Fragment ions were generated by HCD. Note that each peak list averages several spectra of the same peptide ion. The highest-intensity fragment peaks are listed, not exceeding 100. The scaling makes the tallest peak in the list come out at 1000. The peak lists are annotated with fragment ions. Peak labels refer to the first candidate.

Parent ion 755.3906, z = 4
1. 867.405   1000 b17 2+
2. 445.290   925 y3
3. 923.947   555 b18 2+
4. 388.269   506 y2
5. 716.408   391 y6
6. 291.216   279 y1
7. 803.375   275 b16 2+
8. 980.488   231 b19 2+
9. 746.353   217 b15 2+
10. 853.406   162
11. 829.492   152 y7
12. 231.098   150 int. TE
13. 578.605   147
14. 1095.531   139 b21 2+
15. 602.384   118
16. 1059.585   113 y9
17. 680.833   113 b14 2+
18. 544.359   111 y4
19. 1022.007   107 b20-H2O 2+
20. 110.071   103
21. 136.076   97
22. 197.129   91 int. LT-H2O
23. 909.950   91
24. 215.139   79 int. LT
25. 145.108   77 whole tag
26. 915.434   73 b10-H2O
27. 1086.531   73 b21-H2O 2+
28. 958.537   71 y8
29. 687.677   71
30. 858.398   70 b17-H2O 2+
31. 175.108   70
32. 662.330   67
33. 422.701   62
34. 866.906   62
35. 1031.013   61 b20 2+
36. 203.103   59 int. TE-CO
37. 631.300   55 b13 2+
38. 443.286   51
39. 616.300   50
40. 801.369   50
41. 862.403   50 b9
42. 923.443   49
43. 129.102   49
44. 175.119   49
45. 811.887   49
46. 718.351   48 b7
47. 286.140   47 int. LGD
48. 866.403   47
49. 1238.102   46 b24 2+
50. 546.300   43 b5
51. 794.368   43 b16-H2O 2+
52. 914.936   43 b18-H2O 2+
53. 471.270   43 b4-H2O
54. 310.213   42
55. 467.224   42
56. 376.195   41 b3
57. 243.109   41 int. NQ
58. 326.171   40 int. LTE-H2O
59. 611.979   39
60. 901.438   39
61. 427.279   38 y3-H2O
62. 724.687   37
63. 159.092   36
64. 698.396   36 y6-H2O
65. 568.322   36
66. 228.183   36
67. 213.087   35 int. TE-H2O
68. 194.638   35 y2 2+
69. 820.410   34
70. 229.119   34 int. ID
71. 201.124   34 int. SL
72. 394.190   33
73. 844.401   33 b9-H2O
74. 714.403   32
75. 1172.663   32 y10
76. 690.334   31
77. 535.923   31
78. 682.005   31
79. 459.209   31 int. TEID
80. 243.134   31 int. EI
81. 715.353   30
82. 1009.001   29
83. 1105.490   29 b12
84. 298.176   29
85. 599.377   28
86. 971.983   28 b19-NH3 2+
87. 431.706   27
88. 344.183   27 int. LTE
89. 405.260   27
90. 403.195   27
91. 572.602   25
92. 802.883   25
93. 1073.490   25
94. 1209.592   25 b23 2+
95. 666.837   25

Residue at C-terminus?
Lysine, symbol K.

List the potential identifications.
1) (+144.10)-GSSLGDGSGAGDRVMNQLLTEIDGVGPK(+144.10) | secure

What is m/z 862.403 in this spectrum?
What appears at m/z 862.403 is b9, namely the first 9 residues (GSSLGDGSG), charge 1+.

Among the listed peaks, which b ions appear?
b3, b5, b7, b9, b12, b13, b14, b15, b16, b17, b18, b19, b20, b21, b23 and b24.